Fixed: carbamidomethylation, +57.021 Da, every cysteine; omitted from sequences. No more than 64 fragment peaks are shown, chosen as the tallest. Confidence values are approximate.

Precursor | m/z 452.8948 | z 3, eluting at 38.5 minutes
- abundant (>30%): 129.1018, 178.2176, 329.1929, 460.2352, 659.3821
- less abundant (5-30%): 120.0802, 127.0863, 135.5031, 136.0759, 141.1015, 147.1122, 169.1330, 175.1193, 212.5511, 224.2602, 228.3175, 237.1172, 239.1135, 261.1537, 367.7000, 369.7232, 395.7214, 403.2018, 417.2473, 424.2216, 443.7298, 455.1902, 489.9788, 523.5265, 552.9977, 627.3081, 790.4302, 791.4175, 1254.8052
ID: THTDSIK(+114.04)MPGR
Match probability: 0.99
Elemental formula: C55H93N19O19S
Mass error: +0.7 ppm
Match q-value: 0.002
Protein match: Eukaryotic translation initiation factor 4E type 2 (EIF4E2, O60573)
Position in protein: 216-226
Organism: Homo sapiens
Residues the ladder does not order: T1-H2, T3-D4, S5-K7, P9-G10
Annotation: 175.12 [y1], 239.11 [b2], 329.19 [y3], 455.19 [b4], 460.24 [y4]

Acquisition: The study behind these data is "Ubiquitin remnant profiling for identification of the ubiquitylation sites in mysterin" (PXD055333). The sample material stems from Homo sapiens. Experimental condition: strain: HEK293T; material: cells; genotype: mysterin wild type overexpression; extract: K-ε-GG ubiquitin remnant peptide enrichment. For digestion, trypsin was used. Instrument: Orbitrap Fusion Lumos (fragmentation by HCD).